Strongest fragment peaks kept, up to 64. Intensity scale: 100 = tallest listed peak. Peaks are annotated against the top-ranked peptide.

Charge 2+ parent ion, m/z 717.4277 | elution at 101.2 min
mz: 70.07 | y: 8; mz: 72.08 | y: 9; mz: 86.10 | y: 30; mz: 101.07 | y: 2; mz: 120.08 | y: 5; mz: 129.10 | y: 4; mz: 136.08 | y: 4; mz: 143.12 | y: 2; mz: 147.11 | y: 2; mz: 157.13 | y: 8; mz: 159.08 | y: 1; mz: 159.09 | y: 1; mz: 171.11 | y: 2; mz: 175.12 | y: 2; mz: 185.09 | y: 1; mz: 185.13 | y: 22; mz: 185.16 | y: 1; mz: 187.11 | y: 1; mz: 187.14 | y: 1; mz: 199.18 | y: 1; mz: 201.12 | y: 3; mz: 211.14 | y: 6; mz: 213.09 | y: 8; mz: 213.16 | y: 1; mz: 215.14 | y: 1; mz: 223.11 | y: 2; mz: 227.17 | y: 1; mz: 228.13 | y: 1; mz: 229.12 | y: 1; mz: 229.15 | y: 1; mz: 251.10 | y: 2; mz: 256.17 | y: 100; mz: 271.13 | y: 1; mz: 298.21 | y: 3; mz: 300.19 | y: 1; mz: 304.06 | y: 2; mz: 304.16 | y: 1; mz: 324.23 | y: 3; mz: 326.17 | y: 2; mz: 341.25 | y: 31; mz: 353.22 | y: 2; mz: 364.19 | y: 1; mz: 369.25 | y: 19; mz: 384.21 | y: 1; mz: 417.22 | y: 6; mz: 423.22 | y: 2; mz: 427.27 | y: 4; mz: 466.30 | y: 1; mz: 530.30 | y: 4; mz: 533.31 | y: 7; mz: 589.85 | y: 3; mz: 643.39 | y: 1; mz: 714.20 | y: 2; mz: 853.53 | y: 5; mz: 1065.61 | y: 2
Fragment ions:
256.17,b3
341.25,a4
86.10,imm L/I
185.13,b2
369.25,b4
157.13,a2
70.07,imm P
213.09,internal PD
533.31,y10 2+
211.14,internal LP
417.22,y4
853.53,y8
530.30,y5
427.27,y8 2+
324.23,internal PII
589.85,y11 2+
175.12,y1
1065.61,y10
326.17,internal LPD
143.12,internal IG-CO
101.07,imm Q
423.22,internal LPDP
353.22,internal AALP
171.11,internal IG
199.18,internal II-CO
643.39,y6
228.13,internal IGG
185.09,internal PD-CO
227.17,internal II
466.30,b5
Top candidate: LAALPDPIIIGGQR (confidence 99%)
Theoretical neutral mass: 1432.8402 Da
Error: +0.5 ppm
Cleavages seen: 9 of 13
From protein: Threonine aldolase (CNAG_02851, J9VK75)
Location: 375-388
Protein's organism: Cryptococcus neoformans
Precursor neutral mass: 1432.841 Da
Order not fixed by the main ion series: L1-A2, P7-I8, G11-Q13

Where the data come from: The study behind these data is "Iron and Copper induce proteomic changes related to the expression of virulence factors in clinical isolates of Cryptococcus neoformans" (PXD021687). Sample: Cryptococcus neoformans VNI. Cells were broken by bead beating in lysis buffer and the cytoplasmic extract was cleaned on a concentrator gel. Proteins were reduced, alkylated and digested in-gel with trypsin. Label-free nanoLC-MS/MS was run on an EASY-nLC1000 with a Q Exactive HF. Recorded for this sample: strain: clinical isolate 2807 (VNI); material: cytoplasmic protein extract of yeast cells; medium: minimal medium. Digest: trypsin. Recorded on Q Exactive HF.